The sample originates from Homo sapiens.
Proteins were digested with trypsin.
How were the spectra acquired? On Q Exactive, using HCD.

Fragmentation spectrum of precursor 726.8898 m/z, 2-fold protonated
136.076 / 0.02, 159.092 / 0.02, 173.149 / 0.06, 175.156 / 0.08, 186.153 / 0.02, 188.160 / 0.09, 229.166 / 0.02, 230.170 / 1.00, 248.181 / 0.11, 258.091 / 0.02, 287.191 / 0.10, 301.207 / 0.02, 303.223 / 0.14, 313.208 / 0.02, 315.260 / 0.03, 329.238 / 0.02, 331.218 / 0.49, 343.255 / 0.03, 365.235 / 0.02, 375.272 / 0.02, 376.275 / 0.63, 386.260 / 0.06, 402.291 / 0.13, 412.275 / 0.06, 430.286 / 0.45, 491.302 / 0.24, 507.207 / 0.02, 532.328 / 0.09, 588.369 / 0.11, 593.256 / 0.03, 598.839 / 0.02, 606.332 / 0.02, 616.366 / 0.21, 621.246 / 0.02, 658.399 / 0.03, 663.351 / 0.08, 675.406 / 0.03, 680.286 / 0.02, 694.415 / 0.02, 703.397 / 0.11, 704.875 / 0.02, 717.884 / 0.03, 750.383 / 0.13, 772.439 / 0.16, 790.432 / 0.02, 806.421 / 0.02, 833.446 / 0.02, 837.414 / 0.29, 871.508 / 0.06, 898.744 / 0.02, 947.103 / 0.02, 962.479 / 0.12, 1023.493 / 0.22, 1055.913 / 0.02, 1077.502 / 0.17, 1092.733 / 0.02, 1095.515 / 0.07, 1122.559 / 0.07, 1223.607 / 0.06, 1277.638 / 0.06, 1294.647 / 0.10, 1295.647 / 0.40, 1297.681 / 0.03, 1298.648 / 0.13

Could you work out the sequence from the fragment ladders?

The precursor ion (m/z 726.8898, charge 2+) has a neutral mass of 1451.765 Da.

y ladder (C-terminus first), start = water + proton (19.018):
y1 376.275: +357.257 = K(+229.16)
y2 491.302: +115.027 = D
y3 606.332: +115.030 = D
y4 663.351: +57.019 = G
y5 750.383: +87.032 = S
y6 837.414: +87.031 = S
y7 1023.493: +186.079 = W
y8 1122.559: +99.066 = V
What remains between the final y ion and the whole peptide (MH+)? 330.21 = T with the terminal +229.16

b series | from N-terminus | start H+ (1.007):
b1 331.218: +330.211 = T with the terminal +229.16
b2 430.286: +99.068 = V
b3 616.366: +186.080 = W
b4 703.397: +87.031 = S
b5 790.432: +87.035 = S
b7 962.479: +172.047 = maybe D + G; order not shown
b8 1077.502: +115.023 = D
From: last b ion; to: whole peptide (MH+ - H2O); difference: 357.26 = K(+229.16)

For the matched peptide, (tmt)-TVWSSGDDK(tmt), the calculated mass is 1451.766 Da.

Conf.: 0.99
Identified fragments: 376.28 -> y1, 491.30 -> y2, 606.33 -> y3, 663.35 -> y4, 750.38 -> y5, 837.41 -> y6, 1023.49 -> y7, 1122.56 -> y8, 331.22 -> b1, 430.29 -> b2, 616.37 -> b3, 703.40 -> b4, 790.43 -> b5, 962.48 -> b7, 1077.50 -> b8, 412.28 -> b2-H2O, 303.22 -> a1, 402.29 -> a2, 588.37 -> a3, 675.41 -> a4, 717.88 -> precursor-H2O^2+, 159.09 -> imm W, 230.17 -> tag ion